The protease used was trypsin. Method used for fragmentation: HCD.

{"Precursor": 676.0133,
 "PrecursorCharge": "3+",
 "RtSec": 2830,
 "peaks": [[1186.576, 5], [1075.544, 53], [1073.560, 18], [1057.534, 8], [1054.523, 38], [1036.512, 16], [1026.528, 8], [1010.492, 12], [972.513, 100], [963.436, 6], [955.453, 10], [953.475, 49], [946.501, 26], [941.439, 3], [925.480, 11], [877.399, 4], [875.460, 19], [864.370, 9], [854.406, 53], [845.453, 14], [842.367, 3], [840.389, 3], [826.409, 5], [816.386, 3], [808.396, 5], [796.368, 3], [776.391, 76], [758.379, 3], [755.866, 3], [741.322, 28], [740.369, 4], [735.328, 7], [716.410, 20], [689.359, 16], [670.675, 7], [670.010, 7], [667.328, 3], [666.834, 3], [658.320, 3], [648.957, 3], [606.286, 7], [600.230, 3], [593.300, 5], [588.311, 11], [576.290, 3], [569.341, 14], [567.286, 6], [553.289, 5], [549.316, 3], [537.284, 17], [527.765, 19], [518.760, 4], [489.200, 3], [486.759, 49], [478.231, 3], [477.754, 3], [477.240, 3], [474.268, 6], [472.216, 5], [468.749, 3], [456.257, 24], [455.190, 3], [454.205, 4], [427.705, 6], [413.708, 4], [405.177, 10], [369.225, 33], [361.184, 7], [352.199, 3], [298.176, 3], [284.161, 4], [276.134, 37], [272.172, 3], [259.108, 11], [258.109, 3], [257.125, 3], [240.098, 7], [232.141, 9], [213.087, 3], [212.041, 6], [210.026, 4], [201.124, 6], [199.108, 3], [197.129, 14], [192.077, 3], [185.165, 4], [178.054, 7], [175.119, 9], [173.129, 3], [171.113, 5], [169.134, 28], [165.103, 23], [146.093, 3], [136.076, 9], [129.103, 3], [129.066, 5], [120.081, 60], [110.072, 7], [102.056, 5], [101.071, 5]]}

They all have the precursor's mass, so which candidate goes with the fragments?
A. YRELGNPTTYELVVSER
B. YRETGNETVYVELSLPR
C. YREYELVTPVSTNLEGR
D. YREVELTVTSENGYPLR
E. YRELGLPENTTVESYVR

Candidate C.

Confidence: 0.99
Peaks accounted for: imm E = 102.056, imm Y = 136.076, internal PV-CO = 169.134, internal TP-CO = 171.113, internal VT-CO = 173.129, y1 = 175.119, internal PV = 197.129, internal TP = 199.108, internal VT = 201.124, y2 = 232.141, internal PVS = 284.161, internal VTP = 298.176, y3 = 361.184, b6++ = 427.705, y4-H2O = 456.257, y4 = 474.268, b7++ = 477.240, y9-H2O++ = 477.754, y9++ = 486.759, b8-H2O++ = 518.760, b8++ = 527.765, y10++ = 537.284, b9-H2O++ = 567.286, b9++ = 576.290, y5 = 588.311, p-H2O+++ = 670.010, y6 = 689.359, b5 = 741.322, y7-H2O = 758.379, y7 = 776.391, a6 = 826.409, b6 = 854.406, y8 = 875.460, a7 = 925.480, b7 = 953.475, y9 = 972.513, a8 = 1026.528, b8-H2O = 1036.512, b8 = 1054.523, y10 = 1073.560